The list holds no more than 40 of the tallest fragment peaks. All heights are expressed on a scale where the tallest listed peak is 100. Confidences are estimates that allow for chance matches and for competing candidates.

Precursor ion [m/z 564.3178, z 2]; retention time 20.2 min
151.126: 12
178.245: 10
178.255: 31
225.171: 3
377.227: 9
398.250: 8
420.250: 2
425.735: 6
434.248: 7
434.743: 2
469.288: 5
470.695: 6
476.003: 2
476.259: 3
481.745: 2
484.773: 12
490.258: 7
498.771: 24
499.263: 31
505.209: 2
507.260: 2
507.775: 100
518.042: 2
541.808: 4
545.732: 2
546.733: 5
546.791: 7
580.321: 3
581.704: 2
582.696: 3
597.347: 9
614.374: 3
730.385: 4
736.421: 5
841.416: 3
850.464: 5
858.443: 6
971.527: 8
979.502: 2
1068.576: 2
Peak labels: none
Likeliest peptide: unidentified
Measured neutral mass: 1126.621 Da

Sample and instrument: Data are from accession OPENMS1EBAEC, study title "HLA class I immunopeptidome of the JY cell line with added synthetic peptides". The sample was sourced from Homo sapiens. The sample: strain: JY cell line. Proteolytic digestion was not part of the sample preparation. How were the ions fragmented? By CID.